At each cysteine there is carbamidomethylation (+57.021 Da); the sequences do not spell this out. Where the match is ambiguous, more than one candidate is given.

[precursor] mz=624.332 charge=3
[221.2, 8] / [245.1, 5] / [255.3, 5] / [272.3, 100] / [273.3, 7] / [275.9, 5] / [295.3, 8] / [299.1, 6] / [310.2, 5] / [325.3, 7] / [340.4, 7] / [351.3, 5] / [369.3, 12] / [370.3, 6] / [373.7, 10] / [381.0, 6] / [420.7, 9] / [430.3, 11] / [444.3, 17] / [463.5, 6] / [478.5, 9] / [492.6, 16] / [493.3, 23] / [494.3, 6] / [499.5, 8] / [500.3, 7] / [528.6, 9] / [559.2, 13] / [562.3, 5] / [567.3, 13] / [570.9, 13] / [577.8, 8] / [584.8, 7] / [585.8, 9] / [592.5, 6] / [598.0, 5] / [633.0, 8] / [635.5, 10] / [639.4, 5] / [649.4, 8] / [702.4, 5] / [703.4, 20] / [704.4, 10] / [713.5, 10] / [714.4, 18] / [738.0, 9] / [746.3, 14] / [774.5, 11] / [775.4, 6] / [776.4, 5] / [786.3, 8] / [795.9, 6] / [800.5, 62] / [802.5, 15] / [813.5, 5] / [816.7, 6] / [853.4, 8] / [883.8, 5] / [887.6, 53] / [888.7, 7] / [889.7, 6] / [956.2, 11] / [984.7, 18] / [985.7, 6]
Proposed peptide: VRGFWAGLPLAVCGDPR, probable
Mods: only the fixed ones
Elemental formula: C85H131N25O21S
Calculated mass: 1869.9672 Da
Intensity explained: 43%
Cleavages seen: 4 of 16
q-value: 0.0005
Assigned peaks:
[221.2, 8] "none" / [245.1, 5] "none" / [255.3, 5] "y2-NH3" / [272.3, 100] "y2" / [273.3, 7] "none" / [275.9, 5] "none" / [295.3, 8] "b3-H2O" / [299.1, 6] "none" / [310.2, 5] "none" / [325.3, 7] "none" / [340.4, 7] "none" / [351.3, 5] "none" / [369.3, 12] "y3-H2O" / [370.3, 6] "none" / [373.7, 10] "none" / [381.0, 6] "none" / [420.7, 9] "none" / [430.3, 11] "none" / [444.3, 17] "none" / [463.5, 6] "none" / [478.5, 9] "none" / [492.6, 16] "none" / [493.3, 23] "none" / [494.3, 6] "none" / [499.5, 8] "none" / [500.3, 7] "none" / [528.6, 9] "none" / [559.2, 13] "none" / [562.3, 5] "none" / [567.3, 13] "none" / [570.9, 13] "none" / [577.8, 8] "y11^2" / [584.8, 7] "none" / [585.8, 9] "none" / [592.5, 6] "none" / [598.0, 5] "none" / [633.0, 8] "none" / [635.5, 10] "none" / [639.4, 5] "none" / [649.4, 8] "none" / [702.4, 5] "none" / [703.4, 20] "y6" / [704.4, 10] "y6 isotope" / [713.5, 10] "none" / [714.4, 18] "b13^2" / [738.0, 9] "none" / [746.3, 14] "none" / [774.5, 11] "b7 or y7" / [775.4, 6] "none" / [776.4, 5] "none" / [786.3, 8] "none" / [795.9, 6] "none" / [800.5, 62] "b15^2" / [802.5, 15] "none" / [813.5, 5] "none" / [816.7, 6] "none" / [853.4, 8] "none" / [883.8, 5] "none" / [887.6, 53] "y8 or b8" / [888.7, 7] "none" / [889.7, 6] "none" / [956.2, 11] "none" / [984.7, 18] "b9 or y9" / [985.7, 6] "none"

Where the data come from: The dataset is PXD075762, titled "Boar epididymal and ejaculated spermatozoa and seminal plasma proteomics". The sample material stems from Sus scrofa domesticus. Sample details: strain: Pietrain; material: epididymal spermatozoa; health: mature fertile; fraction: gel band 17; extract: SDS extraction, SDS-PAGE in-gel tryptic digest. The peptides result from digestion with trypsin. Precursors were fragmented using CID; instrument: LTQ Orbitrap Velos. Low-resolution MS/MS; allow 0.5 m/z on fragment masses.